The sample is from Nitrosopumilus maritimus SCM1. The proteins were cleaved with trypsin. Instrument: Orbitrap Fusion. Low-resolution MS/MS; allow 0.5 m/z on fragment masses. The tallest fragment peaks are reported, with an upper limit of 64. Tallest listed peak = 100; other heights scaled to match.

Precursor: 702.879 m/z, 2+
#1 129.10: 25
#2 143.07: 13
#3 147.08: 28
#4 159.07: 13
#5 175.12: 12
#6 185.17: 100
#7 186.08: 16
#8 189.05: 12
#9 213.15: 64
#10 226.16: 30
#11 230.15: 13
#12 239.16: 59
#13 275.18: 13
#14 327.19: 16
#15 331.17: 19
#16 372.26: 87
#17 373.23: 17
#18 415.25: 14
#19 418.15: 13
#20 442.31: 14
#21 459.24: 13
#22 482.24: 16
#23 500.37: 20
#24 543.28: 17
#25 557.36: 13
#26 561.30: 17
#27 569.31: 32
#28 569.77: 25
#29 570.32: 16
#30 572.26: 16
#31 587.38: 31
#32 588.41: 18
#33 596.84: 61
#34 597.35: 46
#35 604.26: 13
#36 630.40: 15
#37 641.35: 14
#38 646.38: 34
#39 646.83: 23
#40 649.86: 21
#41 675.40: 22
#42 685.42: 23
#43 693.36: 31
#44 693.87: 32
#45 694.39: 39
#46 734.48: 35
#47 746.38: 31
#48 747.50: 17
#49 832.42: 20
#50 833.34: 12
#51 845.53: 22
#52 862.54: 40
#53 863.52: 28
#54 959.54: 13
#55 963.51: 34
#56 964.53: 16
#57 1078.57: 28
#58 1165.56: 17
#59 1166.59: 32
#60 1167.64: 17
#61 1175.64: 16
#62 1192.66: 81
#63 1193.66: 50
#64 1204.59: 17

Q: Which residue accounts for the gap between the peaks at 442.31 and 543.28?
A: That is a gap of 100.97, so it matches threonine (T) (residue mass 101.05).

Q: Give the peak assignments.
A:
147.08 → y1
275.18 → y2
372.26 → y3
500.37 → y4
587.38 → y5
734.48 → y6
862.54 → y7
963.51 → y8
1078.57 → y9
1192.66 → y10
596.84 → y10++
646.38 → y11++
213.15 → b2
327.19 → b3
442.31 → b4
543.28 → b5
129.10 → y1-H2O
1175.64 → y10-NH3
185.17 → a2
482.24 → y8++ or y4-H2O
693.87 → prec-H2O++
373.23 → y3 M+1
863.52 → y7 M+1
964.53 → y8 M+1
1193.66 → y10 M+1

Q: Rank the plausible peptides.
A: IVNDTQFSKPQK
Estimated probability: 99%
Competing matches: n/a

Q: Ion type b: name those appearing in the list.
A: b2, b3, b4 and b5.